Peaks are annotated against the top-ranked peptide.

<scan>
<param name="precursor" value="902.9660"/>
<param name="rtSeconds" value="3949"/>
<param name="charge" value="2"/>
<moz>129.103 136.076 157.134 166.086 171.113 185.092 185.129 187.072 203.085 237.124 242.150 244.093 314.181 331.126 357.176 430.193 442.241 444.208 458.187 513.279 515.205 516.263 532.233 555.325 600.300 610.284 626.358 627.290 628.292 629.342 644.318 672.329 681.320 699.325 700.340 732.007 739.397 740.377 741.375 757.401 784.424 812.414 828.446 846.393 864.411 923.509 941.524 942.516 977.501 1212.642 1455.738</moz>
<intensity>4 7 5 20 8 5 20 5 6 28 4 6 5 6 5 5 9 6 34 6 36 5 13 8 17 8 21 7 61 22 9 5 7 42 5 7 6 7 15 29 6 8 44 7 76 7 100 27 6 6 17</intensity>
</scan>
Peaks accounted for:
mz,ion
166.086,y1
237.124,y2
864.411,y9
977.501,y10
185.129,b2
555.325,b4
626.358,b5
757.401,b6
828.446,b7
941.524,b8
1212.642,b11
1455.738,b14
846.393,y9-H2O
739.397,b6-H2O
740.377,b6-NH3
923.509,b8-H2O
157.134,a2
171.113,int GL
185.092,int PS
187.072,int GE
203.085,int AM
242.150,int GLA
244.093,int GEG
314.181,int K(gg)A
331.126,int SGEG
357.176,int GEGL
442.241,int AQK(gg)
458.187,int PSSGE
513.279,int AQK(gg)A
516.263,int K(gg)AMA
Proposed sequence: IAQK(gg)AMALPSSGEGLAF
Assignment confidence: 99%
Modified residues: a diglycine remnant of ubiquitin on K4; Formula: C79H129N21O25S; Explained intensity: 62%; Cleavages seen: 10 of 16; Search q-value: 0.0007; From protein: Heme oxygenase 1 (Hmox1, P14901); Protein positions: 150-166; Termini: one end was not made by the enzyme; Residues the ladder does not order: I1-A2, Q3-K4, P9-S11, G12-G14

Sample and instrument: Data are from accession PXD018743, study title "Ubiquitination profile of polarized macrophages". Biological source: Mus musculus. Conditions of this sample: material: macrophages; treatment: vehicle (PBS); extract: K-ε-GG ubiquitin remnant peptide enrichment. Peptides were generated by digestion with trypsin. How were the spectra acquired? On Q Exactive, using HCD.